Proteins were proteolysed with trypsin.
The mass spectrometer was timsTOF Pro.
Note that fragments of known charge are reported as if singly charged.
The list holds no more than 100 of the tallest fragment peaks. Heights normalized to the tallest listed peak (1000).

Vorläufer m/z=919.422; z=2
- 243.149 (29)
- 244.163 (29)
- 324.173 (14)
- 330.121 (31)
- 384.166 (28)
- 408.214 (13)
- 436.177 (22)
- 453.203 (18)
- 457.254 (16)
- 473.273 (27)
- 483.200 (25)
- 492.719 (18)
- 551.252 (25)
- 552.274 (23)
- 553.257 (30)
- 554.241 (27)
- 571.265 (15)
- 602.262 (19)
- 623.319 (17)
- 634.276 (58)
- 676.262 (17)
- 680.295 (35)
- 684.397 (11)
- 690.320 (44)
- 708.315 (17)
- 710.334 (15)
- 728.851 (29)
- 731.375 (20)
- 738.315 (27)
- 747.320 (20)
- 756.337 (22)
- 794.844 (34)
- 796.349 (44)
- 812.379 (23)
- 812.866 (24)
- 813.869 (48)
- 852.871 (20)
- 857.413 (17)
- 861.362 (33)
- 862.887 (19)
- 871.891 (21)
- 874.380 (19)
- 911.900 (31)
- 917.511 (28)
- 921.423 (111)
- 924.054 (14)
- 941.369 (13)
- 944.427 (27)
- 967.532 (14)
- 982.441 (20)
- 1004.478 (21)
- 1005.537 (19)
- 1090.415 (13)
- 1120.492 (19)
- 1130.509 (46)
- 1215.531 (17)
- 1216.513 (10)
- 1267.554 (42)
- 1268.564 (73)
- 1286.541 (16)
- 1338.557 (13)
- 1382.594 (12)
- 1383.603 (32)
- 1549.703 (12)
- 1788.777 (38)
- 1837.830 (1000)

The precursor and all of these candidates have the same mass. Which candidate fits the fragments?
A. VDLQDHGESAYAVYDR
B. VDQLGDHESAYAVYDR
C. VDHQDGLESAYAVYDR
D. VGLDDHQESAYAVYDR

Result: A, VDLQDHGESAYAVYDR. Matching b and y ions: 12 for A, 8 for B, 7 for C and 6 for D.

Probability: 99%
Peak labels:
453.203  y3+
552.274  y4+
623.319  y5+
857.413  y7+
1130.509  y10+
1267.554  y11+
634.276  y11++
1382.594  y12+
812.379  y14++
571.265  b5+
1215.531  b11+
1286.541  b12+
436.177  y3-NH3+
747.320  y13-NH3++
861.362  y15-NH3++
553.257  b5-H2O+
554.241  b5-NH3+
690.320  b6-H2O+
1268.564  b12-H2O+
1837.830  precursor+